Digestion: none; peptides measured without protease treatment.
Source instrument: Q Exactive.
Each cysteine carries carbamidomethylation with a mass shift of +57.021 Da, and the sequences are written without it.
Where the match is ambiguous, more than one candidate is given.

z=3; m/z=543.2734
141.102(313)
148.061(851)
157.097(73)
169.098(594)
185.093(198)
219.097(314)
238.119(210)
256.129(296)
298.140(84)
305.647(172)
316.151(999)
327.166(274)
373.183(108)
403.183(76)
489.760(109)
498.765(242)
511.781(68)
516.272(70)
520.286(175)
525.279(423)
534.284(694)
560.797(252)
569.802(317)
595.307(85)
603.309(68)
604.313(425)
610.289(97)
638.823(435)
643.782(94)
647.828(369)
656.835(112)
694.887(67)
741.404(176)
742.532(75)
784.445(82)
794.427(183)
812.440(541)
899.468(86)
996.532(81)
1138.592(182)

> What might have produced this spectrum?
EGKQRAAAPSAASSPAE
Certainty: almost certain

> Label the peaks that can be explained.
[(148.061, "y1"), (219.097, "y2"), (316.151, "y3"), (403.183, "y4"), (741.404, "b7"), (812.440, "b8"), (996.532, "b10"), (498.765, "b10++"), (534.284, "b11++"), (1138.592, "b12"), (569.802, "b12++"), (656.835, "b14++"), (298.140, "b3-NH3"), (794.427, "b8-H2O"), (489.760, "b10-H2O++"), (525.279, "b11-H2O++"), (560.797, "b12-H2O++"), (604.313, "b13-H2O++"), (647.828, "b14-H2O++"), (784.445, "a8"), (141.102, "int AP-CO"), (157.097, "int PS-CO"), (169.098, "int AP"), (185.093, "int PS"), (238.119, "int APS-H2O"), (256.129, "int APS"), (327.166, "int AAPS")]

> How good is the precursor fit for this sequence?
Calculated m/z: 543.2727; error: +1.4 ppm.

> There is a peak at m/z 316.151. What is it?
m/z 316.151 is labelled y3, which refers to the last 3 residues (PAE), charge 1+.